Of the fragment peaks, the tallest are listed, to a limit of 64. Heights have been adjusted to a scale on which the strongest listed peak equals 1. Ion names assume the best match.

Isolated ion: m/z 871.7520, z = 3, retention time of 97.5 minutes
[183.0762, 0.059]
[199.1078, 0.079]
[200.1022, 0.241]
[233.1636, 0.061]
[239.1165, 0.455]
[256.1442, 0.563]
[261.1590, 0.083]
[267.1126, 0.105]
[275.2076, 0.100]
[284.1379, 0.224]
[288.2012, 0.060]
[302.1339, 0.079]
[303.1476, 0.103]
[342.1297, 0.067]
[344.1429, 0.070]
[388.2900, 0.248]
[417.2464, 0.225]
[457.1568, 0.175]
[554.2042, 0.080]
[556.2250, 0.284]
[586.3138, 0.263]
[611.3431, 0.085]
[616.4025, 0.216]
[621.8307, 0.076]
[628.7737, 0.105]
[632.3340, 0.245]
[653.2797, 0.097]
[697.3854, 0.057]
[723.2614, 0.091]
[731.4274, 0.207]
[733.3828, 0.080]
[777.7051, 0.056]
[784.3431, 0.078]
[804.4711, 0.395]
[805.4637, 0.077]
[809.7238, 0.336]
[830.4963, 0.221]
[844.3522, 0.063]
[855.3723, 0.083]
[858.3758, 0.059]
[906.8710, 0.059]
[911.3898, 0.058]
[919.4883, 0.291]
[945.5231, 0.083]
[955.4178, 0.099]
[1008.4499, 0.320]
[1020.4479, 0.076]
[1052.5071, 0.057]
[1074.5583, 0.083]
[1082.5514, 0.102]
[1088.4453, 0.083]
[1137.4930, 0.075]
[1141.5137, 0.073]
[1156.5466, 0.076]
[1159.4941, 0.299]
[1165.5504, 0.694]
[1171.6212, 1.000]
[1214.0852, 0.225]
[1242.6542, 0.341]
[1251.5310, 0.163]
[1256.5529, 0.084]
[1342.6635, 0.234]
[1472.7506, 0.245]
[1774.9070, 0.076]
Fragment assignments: y2 +KK at 275.2076, y3 +L at 388.2900, y5 +LD at 616.4025, y6 +D at 731.4274, y7 +V at 830.4963, y8 +D at 945.5231, y9 +E at 1074.5583, y10 +P at 1171.6212, y10^2 at 586.3138, y11 +A at 1242.6542, y11^2 at 621.8307, y13 +TE at 1472.7506, y15 +C(cam)K(me) at 1774.9070, y18^2 +DDV at 1052.5071, y20^2 +PE at 1165.5504, y21^2 +P at 1214.0852, y21^3 at 809.7238, b2 +WP at 284.1379, y20-H2O^2 at 1156.5466, a2 at 256.1442, TEA internal at 302.1339, C(cam)K(me) internal at 303.1476, PED internal at 342.1297, EDV internal at 344.1429, PEDD internal at 457.1568, PPEDD internal at 554.2042, PEDDV internal at 556.2250, PPEDDV internal at 653.2797
Best match: WPPEDDVC(cam)K(me)TEAPEDVDLDLKK
Assignment confidence: tentative
Other possibilities: WPPED(me)DVC(cam)KTEAPEDVDLDLKK, doubtful; WPPEDD(me)VC(cam)KTEAPEDVDLDLKK, doubtful
Too few site-determining ions to place the modification firmly.
Protein: LIM domain and actin-binding protein 1 (Lima1, Q9ERG0) | Location: 554-575 | Taxon: Mus musculus | Neutral mass: 2612.234 Da

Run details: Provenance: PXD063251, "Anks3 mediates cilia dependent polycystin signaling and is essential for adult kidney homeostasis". Sample: Mus musculus. Sample conditions: strain: Pkd1 flox/flox; Pax8rtTA; TetOCre; material: primary kidney cell culture; extract: anti-Anks3 immunoprecipitate, 75 kDa gel band. Digested with trypsin. These spectra were measured on Q Exactive Plus.